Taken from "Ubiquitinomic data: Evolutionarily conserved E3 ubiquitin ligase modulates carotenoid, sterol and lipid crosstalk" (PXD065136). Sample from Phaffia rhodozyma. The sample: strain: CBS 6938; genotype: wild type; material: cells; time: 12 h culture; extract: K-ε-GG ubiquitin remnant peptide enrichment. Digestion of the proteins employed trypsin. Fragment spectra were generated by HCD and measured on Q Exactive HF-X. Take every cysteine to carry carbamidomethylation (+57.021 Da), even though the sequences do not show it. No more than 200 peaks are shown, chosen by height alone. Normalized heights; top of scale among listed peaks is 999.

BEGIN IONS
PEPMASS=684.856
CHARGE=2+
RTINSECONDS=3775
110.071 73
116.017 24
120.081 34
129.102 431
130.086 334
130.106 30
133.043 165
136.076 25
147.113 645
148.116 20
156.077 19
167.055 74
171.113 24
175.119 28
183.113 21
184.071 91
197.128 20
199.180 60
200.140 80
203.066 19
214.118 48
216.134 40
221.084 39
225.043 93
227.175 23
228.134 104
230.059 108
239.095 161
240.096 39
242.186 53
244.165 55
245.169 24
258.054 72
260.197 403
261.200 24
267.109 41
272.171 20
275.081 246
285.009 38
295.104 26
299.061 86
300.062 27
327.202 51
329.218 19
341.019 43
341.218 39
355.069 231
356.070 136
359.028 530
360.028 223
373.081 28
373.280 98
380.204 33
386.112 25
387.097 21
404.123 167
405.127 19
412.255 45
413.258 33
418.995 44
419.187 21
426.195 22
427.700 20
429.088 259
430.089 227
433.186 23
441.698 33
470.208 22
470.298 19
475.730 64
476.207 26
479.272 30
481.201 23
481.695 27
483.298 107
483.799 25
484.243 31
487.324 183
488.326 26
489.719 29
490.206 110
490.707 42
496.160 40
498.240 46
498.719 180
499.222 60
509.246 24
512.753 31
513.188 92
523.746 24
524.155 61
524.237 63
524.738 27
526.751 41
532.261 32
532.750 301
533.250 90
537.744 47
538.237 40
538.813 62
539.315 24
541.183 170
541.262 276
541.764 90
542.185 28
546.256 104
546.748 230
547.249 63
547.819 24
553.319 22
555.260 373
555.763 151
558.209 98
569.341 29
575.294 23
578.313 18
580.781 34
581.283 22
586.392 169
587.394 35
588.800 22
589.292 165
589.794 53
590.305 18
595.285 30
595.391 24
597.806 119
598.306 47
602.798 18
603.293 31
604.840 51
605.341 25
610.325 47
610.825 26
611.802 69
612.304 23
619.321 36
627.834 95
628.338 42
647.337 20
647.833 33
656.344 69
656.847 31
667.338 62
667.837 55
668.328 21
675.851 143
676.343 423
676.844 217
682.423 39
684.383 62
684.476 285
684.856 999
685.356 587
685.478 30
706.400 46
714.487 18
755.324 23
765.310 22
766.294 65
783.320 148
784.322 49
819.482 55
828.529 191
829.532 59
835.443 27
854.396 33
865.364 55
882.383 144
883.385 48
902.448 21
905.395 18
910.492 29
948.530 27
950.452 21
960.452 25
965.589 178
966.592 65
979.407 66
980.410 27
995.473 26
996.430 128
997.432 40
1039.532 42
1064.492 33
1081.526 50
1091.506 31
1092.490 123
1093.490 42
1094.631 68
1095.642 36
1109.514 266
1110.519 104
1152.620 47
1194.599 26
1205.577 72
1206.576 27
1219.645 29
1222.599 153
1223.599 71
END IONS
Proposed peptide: CNEHK(gg)VNLIK
Match probability: 0.99
Modifications: a diglycine remnant of ubiquitin on K5 | Calculated mass: 1367.6980 Da | Matched intensity: 63% | Protein's organism: Phaffia rhodozyma | Observed mass: 1367.697 Da | Peptide ends: one end was not made by the enzyme
Peak assignments:
ion	m/z
y1	147.113
y2	260.197
y3	373.280
y4	487.324
y5	586.392
y6	828.529
y7	965.589
y7++	483.298
y8	1094.631
y8++	547.819
y9++	604.840
b2	275.081
b3	404.123
b4	541.183
b5	783.320
b6	882.383
b6++	441.698
b7	996.430
b7++	498.719
b8	1109.514
b8++	555.260
b9	1222.599
b9++	611.802
y1-H2O	129.102
y1-NH3	130.086
y2-H2O	242.186
y4-NH3	470.298
y8-H2O++	538.813
b2-NH3	258.054
b3-H2O	386.112
b3-NH3	387.097
b4-NH3	524.155
b5-H2O	765.310
b5-NH3	766.294
b6-NH3	865.364
b6-NH3++	433.186
b7-NH3	979.407
b7-H2O++	489.719
b7-NH3++	490.206
b8-H2O	1091.506
b8-NH3	1092.490
b8-H2O++	546.256
b8-NH3++	546.748
b9-NH3	1205.577
b9-H2O++	602.798
b9-NH3++	603.293
a1	133.043
a4	513.188
a5	755.324
a6	854.396
a8	1081.526
a9	1194.599
p-H2O++	675.851
p-NH3++	676.343
p++	684.856
int. LI-CO	199.180
int. NL-CO	200.140
int. VN	214.118
int. LI	227.175
int. NL	228.134
int. EH	267.109
int. VNL	327.202
int. NLI	341.218
int. HK(gg)	380.204
int. HK(gg)V	479.272
int. EHK(gg)	509.246
int. K(gg)VNL	569.341
Imm-H	110.071
y1-H2O isotope	130.106
y1 isotope	148.116
y2 isotope	261.200
b3 isotope	405.127
y7++ isotope	483.799
y4 isotope	488.326
b7-NH3++ isotope	490.707
b7++ isotope	499.222
y8-H2O++ isotope	539.315
b4 isotope	542.185
b8-NH3++ isotope	547.249
b8++ isotope	555.763
y5 isotope	587.394
y9++ isotope	605.341
b9++ isotope	612.304
p-NH3++ isotope	676.844
p++ isotope	685.356
b5 isotope	784.322
y6 isotope	829.532
b6 isotope	883.385
y7 isotope	966.592
b7-NH3 isotope	980.410
b7 isotope	997.432
b8-NH3 isotope	1093.490
y8 isotope	1095.642
b8 isotope	1110.519
b9-NH3 isotope	1206.576
b9 isotope	1223.599